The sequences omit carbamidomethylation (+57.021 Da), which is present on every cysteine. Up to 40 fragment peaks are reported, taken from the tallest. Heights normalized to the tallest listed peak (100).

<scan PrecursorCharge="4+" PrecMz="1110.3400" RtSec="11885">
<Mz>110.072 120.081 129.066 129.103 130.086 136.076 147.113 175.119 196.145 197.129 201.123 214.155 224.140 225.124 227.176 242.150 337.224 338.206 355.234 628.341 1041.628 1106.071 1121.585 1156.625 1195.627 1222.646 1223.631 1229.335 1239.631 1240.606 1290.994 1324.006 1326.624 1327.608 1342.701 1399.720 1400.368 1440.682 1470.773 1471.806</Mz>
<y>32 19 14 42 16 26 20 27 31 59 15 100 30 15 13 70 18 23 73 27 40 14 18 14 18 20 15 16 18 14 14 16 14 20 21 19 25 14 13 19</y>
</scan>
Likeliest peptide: QLLLTADDRVNPCIGGVILFHETLYQKADDGRPFPQVIK with an M+1 precursor
Confidence in the match: toss-up, 40%
Other contenders: QLLLTADDRVN(deam)PCIGGVILFHETLYQKADDGRPFPQVIK, long shot, 20%
Deamidation and a 13C precursor both add about 1 Da.
Neutral mass: 4437.331 Da (M+1 peak)
Peak labels (top candidate):
110.072  Imm-H
120.081  Imm-F
129.103  y1-H2O
130.086  y1-NH3
136.076  Imm-Y
147.113  y1
214.155  a2
224.140  b2-H2O
225.124  b2-NH3
227.176  int LL
242.150  b2
337.224  b3-H2O
338.206  b3-NH3
355.234  b3
1041.628  y9
1121.585  y19++
1156.625  y10
1222.646  b11-NH3
1324.006  y35+++
1342.701  y12

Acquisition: The sample originates from Homo sapiens. Sample conditions: material: peripheral blood mononuclear cells; treatment: inflammatory stimulation plus dexamethasone; extract: cytoplasmic proteins. Digestion: trypsin. Fragmentation mode: HCD.